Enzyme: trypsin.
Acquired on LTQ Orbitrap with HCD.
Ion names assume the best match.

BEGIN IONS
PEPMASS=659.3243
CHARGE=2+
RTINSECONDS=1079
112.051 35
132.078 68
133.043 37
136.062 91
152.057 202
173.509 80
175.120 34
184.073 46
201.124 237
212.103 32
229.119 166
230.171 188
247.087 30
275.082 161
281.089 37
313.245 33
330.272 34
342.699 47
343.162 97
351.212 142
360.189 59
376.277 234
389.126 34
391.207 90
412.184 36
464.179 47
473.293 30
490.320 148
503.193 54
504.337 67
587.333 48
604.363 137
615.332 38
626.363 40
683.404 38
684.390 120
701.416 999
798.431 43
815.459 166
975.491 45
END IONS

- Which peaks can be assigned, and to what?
  376.277 (y1 +K[+229.1629]) | 490.320 (y2 +N) | 604.363 (y3 +N) | 701.416 (y4 +P) | 351.212 (y4^2) | 815.459 (y5 +N) | 975.491 (y6 +C[+57.0215]) | 229.119 (b2 +DL) | 343.162 (b3 +N) | 503.193 (b4 +C[+57.0215]) | 473.293 (y2-17) | 587.333 (y3-17) | 683.404 (y4-18) | 684.390 (y4-17) | 342.699 (y4-17^2) | 798.431 (y5-17) | 201.124 (a2) | 212.103 (NP internal) | 247.087 (NC[+57.0215]-28 internal) | 275.082 (NC[+57.0215] internal) | 389.126 (NC[+57.0215]N internal) | 133.043 (immonium C(cam)) | 230.171 (tag ion)

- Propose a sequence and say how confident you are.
    DLNC[+57.0215]NPNNK[+229.1629], probability 0.99

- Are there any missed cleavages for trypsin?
  Missed sites: 0.